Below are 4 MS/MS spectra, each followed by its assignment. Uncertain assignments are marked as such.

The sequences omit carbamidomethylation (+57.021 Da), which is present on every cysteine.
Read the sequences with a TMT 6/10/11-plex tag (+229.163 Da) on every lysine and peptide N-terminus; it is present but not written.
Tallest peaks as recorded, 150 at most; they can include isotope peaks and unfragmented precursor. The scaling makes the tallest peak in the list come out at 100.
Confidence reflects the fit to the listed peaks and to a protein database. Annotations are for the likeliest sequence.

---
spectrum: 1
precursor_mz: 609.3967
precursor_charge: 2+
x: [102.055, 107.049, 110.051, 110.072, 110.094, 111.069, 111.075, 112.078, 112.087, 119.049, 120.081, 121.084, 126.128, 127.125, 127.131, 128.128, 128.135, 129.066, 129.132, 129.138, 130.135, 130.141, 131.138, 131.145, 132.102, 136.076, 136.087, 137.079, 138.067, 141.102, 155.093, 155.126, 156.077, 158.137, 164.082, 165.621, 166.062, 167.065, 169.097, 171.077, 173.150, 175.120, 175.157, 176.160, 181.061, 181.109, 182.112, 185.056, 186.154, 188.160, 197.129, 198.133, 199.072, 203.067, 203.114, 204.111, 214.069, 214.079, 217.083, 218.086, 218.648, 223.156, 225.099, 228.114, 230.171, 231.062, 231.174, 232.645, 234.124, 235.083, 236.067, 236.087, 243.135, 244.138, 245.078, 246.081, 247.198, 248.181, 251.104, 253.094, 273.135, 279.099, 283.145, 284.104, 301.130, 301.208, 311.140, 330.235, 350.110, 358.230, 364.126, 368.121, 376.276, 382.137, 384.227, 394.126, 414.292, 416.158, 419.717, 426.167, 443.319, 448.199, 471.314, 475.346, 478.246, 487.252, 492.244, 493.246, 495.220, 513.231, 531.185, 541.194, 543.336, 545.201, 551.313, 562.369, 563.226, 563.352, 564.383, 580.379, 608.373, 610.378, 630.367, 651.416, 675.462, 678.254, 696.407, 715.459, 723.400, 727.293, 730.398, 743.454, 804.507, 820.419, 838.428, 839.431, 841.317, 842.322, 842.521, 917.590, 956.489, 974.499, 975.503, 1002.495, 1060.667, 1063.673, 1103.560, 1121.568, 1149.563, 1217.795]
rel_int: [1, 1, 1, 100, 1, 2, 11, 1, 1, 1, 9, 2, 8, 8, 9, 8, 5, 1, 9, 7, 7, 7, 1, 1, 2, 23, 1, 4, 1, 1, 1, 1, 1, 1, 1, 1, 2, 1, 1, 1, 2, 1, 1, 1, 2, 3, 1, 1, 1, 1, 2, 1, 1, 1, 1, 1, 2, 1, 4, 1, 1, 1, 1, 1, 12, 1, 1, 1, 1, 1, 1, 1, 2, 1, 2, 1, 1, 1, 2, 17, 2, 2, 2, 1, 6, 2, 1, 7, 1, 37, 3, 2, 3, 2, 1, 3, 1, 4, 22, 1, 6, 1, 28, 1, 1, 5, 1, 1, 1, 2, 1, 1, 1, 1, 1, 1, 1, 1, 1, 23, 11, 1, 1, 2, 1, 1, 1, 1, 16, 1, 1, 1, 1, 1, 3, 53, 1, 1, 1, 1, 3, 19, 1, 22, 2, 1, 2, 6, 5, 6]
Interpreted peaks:
| m/z | ion |
|---|---|
| 102.055 | imm. E |
| 126.128 | tag reporter |
| 127.125 | tag reporter |
| 127.131 | tag reporter |
| 128.128 | tag reporter |
| 128.135 | tag reporter |
| 129.132 | tag reporter |
| 129.138 | tag reporter |
| 130.135 | tag reporter |
| 130.141 | tag reporter |
| 131.138 | tag reporter |
| 131.145 | tag reporter |
| 230.171 | cleaved tag |
| 231.174 | cleaved tag isotope |
| 301.208 | b1 |
| 376.276 | y1 |
| 414.292 | b2 |
| 475.346 | y2 |
| 543.336 | b3 |
| 630.367 | b4 |
| 675.462 | y4 |
| 715.459 | a5 |
| 743.454 | b5 |
| 804.507 | y5 |
| 842.521 | b6 |
| 917.590 | y6 |
Candidate: AIESLVK
Match confidence: outside chance, 30%

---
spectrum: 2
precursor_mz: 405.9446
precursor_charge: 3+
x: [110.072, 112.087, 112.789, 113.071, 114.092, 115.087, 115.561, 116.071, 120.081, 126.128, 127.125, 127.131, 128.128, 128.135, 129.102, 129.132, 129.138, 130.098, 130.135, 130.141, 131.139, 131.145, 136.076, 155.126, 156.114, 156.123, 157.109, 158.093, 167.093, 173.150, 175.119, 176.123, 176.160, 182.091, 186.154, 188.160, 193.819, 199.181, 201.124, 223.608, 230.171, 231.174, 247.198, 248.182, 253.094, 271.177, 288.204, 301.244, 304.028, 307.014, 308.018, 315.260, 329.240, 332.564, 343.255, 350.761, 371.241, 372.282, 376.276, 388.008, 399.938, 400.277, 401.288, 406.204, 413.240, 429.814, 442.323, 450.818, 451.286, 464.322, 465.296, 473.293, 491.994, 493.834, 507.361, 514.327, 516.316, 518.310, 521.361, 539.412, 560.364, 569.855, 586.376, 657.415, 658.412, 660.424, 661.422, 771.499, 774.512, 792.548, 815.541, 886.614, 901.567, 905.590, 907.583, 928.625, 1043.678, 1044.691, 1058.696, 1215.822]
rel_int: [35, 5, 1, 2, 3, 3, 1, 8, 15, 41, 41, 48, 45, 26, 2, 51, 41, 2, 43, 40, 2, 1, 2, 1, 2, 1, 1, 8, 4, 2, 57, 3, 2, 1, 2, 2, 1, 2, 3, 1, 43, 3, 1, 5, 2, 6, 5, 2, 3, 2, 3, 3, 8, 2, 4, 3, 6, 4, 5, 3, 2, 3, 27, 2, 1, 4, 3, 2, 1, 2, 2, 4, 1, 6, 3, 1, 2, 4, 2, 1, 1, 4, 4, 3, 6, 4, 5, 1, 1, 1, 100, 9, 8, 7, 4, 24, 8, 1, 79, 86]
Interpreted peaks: no ion series assigned
Candidate: no confident match

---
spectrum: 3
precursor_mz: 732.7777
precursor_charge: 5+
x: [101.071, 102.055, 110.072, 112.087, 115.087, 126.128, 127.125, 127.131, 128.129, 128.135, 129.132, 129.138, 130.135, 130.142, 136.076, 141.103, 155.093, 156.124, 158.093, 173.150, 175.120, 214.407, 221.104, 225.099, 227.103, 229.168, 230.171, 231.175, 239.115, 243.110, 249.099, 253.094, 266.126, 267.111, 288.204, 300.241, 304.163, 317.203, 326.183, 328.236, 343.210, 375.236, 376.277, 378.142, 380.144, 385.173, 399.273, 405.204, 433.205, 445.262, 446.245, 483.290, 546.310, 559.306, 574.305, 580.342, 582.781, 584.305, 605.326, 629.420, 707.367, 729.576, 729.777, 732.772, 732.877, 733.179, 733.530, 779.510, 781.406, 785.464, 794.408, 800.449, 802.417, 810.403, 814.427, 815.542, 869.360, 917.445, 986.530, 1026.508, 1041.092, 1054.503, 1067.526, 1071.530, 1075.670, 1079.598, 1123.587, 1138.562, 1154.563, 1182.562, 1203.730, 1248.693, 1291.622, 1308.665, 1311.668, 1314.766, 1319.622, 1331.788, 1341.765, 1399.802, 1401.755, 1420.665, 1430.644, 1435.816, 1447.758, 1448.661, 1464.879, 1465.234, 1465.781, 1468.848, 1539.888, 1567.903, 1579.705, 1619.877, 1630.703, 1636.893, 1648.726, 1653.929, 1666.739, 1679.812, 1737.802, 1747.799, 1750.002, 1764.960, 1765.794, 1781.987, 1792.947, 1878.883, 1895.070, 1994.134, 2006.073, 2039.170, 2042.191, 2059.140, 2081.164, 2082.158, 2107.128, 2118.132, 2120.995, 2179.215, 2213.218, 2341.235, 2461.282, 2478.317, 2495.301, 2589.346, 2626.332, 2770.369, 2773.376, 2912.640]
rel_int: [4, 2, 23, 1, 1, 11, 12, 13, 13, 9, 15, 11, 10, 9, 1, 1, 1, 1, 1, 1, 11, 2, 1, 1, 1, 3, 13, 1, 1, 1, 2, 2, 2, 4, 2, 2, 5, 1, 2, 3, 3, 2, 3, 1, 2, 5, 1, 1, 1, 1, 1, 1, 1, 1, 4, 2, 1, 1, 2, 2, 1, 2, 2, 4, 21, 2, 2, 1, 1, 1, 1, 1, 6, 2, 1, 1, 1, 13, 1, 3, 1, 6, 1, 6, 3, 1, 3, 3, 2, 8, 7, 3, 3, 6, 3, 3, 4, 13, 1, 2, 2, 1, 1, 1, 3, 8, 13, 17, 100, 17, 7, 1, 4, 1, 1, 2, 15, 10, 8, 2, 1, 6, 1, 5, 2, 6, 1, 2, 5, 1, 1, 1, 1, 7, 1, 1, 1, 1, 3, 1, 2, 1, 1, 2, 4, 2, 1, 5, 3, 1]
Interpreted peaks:
| m/z | ion |
|---|---|
| 101.071 | imm. Q |
| 102.055 | imm. E |
| 110.072 | imm. H |
| 112.087 | imm. R-NH3 |
| 126.128 | tag reporter |
| 127.125 | tag reporter |
| 127.131 | tag reporter |
| 128.129 | tag reporter |
| 128.135 | tag reporter |
| 129.132 | tag reporter |
| 129.138 | tag reporter |
| 130.135 | tag reporter |
| 130.142 | tag reporter |
| 158.093 | y1-NH3 |
| 175.120 | y1 |
| 225.099 | internal DH-CO |
| 230.171 | cleaved tag |
| 231.175 | cleaved tag isotope |
| 239.115 | internal HE-CO |
| 243.110 | internal QN |
| 249.099 | internal HE-H2O |
| 253.094 | internal DH |
| 266.126 | internal HQ |
| 267.111 | internal HE |
| 317.203 | b1 |
| 375.236 | y3 |
| 445.262 | b2 |
| 546.310 | a3 |
| 574.305 | b3 |
| 582.781 | b8-H2O++ |
| 605.326 | y5 |
| 802.417 | b5 |
| 917.445 | b6 |
| 1026.508 | a7 |
| 1041.092 | y16++ |
| 1054.503 | b7 |
| 1075.670 | y7 |
| 1154.563 | a8 |
| 1182.562 | b8 |
| 1203.730 | y8 |
| 1291.622 | a9 |
| 1314.766 | y9-NH3 |
| 1319.622 | b9 |
| 1331.788 | y9 |
| 1420.665 | a10 |
| 1430.644 | b10-H2O |
| 1448.661 | b10 |
| 1468.848 | y10 |
| 1539.888 | y11 |
| 1579.705 | b11 |
| 1636.893 | y12-NH3 |
| 1648.726 | b12-H2O |
| 1653.929 | y12 |
| 1666.739 | b12 |
| 1737.802 | a13 |
| 1747.799 | b13-H2O |
| 1764.960 | y13-NH3 |
| 1765.794 | b13 |
| 1781.987 | y13 |
| 1878.883 | b14 |
| 1895.070 | y14 |
| 1994.134 | y15 |
| 2081.164 | y16 |
| 2082.158 | y16 isotope |
| 2120.995 | b16 |
| 2461.282 | y19-NH3 |
| 2478.317 | y19 |
| 2589.346 | y20-NH3 |
Candidate: SQEIDDHQHEMSVLQNAHQQKLTEISR
Match confidence: secure, 98%

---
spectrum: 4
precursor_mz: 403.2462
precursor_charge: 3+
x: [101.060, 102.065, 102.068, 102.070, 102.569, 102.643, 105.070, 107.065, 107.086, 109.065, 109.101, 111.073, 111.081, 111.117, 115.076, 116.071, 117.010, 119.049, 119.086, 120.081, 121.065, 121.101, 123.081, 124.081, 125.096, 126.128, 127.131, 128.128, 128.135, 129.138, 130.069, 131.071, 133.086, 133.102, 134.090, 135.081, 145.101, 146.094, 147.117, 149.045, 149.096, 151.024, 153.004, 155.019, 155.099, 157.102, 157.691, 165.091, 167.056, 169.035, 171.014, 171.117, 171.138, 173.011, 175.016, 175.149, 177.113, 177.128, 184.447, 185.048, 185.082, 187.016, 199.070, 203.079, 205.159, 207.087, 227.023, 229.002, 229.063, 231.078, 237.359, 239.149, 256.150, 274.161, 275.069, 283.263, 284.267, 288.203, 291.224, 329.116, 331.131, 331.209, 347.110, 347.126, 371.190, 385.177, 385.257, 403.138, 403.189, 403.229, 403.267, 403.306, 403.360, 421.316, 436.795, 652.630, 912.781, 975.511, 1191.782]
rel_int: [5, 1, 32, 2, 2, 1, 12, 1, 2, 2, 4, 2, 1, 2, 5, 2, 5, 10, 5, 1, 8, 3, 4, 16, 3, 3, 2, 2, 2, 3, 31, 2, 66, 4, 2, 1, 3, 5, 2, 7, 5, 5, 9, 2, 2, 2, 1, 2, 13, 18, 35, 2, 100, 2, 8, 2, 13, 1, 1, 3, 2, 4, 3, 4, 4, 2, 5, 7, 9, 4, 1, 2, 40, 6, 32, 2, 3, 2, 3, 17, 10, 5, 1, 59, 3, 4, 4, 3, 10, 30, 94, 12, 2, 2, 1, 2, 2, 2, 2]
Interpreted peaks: no ion series assigned
Candidate: unknown

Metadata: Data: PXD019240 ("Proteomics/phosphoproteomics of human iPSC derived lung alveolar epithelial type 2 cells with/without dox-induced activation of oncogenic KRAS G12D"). In terms of species, the sample is from Homo sapiens. Human iPSC-derived alveolar epithelial type 2 cells (iAEC2s) engineered with a doxycycline-inducible oncogenic KRAS G12D cassette were used to model the earliest events of lung adenocarcinoma initiation. Dox-exposed and vehicle-exposed cells were compared by TMT-labelled deep proteomics and phosphoproteomics; all eight samples were pooled in one TMT set, so every run holds both conditions. The peptides come from proteins digested with trypsin. What were the spectra measured on? Q Exactive HF-X. Fragment m/z values are singly charged equivalents where a charge could be assigned, and as recorded otherwise.